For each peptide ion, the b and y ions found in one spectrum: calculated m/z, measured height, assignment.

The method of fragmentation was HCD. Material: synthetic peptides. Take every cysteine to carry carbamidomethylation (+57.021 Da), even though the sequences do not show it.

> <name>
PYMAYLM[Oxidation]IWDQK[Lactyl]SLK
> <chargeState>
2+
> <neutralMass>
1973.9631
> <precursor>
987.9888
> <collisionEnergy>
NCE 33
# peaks
m=147.1128 h=15 y1
m=260.1969 h=7 y2
m=261.1234 h=100 b2
m=347.2289 h=13 y3
m=392.1638 h=51 b3
m=463.2010 h=44 b4
m=547.3450 h=15 y4
m=626.2643 h=23 b5
m=675.4036 h=29 y5
m=739.3484 h=11 b6
m=790.4305 h=28 y6
m=857.9308 h=7 y13^2+
m=886.3838 h=5 b7
m=976.5098 h=60 y7
m=999.4678 h=5 b8
m=1089.5939 h=37 y8
m=1236.6293 h=28 y9
m=1349.7134 h=19 y10
m=1512.7767 h=21 y11
m=1583.8138 h=10 y12
m=1714.8542 h=8 y13
//

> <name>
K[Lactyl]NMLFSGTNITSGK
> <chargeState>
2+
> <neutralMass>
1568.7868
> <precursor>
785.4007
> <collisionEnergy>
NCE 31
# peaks
m=147.1128 h=11 y1
m=204.1343 h=5 y2
m=291.1663 h=21 y3
m=315.1663 h=100 b2
m=392.2140 h=40 y4
m=446.2068 h=100 b3
m=505.2980 h=7 y5
m=506.2589 h=8 y10^2+
m=559.2908 h=12 b4
m=619.3409 h=9 y6
m=685.3427 h=1 y13^2+
m=706.3593 h=4 b5
m=712.3480 h=1 b13^2+
m=720.3887 h=3 y7
m=777.4101 h=37 y8
m=793.3913 h=4 b6
m=850.4128 h=3 b7
m=864.4421 h=63 y9
m=951.4604 h=2 b8
m=1011.5106 h=63 y10
m=1124.5946 h=33 y11
m=1178.5874 h=1 b10
m=1255.6351 h=24 y12
m=1366.6671 h=1 b12
m=1369.6780 h=3 y13
//

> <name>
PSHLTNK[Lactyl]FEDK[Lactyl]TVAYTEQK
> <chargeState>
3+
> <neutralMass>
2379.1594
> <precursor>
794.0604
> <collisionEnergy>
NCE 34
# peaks
m=147.1128 h=11 y1
m=185.0921 h=3 b2
m=275.1714 h=30 y2
m=322.1510 h=21 b3
m=404.2140 h=17 y3
m=425.7245 h=29 b7^2+
m=435.2350 h=24 b4
m=499.2587 h=3 b8^2+
m=505.2617 h=43 y4
m=536.2827 h=19 b5
m=563.7800 h=3 b9^2+
m=570.3008 h=2 y9^2+
m=621.2935 h=2 b10^2+
m=650.3256 h=30 b6
m=668.3250 h=50 y5
m=692.3356 h=3 y11^2+
m=721.3515 h=10 b11^2+
m=739.3621 h=100 y6
m=771.8754 h=7 b12^2+
m=821.4096 h=4 b13^2+
m=838.4305 h=54 y7
m=850.4418 h=55 b7
m=939.4782 h=63 y8
m=997.5101 h=24 b8
m=1098.5446 h=3 y17^2+
m=1126.5527 h=20 b9
m=1139.5942 h=12 y9
m=1241.5797 h=37 b10
m=1254.6212 h=17 y10
m=1383.6638 h=12 y11
m=1441.6958 h=6 b11
m=1530.7322 h=2 y12
m=1542.7434 h=2 b12
//